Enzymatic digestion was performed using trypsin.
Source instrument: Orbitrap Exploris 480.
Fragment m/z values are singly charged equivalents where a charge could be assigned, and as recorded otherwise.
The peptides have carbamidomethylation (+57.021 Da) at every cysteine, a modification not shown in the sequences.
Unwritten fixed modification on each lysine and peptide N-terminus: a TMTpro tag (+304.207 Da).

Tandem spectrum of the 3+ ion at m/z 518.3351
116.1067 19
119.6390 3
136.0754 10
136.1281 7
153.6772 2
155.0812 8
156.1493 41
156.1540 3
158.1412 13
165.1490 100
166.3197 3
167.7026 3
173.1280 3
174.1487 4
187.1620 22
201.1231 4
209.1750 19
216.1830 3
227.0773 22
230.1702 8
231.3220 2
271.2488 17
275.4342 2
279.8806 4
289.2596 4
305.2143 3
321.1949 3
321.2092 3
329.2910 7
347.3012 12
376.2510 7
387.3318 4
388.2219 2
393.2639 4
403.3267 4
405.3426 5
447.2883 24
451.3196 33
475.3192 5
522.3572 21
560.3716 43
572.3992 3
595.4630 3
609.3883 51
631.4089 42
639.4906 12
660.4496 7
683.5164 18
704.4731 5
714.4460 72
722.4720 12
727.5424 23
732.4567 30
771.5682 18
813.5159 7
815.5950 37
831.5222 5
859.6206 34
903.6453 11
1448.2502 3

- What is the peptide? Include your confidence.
  AAIATVLSAK
Estimated probability: 99%

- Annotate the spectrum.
  - 714.45: b5-H2O
- 609.39: y3
- 560.37: b3
- 631.41: b4
- 451.32: y1
- 732.46: b5
- 447.29: b2
- 522.36: y2
- 722.47: y4
- 813.52: b6-H2O
- 376.25: b1
- 831.52: b6
- 305.21: whole tag

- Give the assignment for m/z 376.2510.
  At m/z 376.2510: b1, corresponding to the first residue (A), charge 1+.

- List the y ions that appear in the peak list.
  y1, y2, y3 and y4.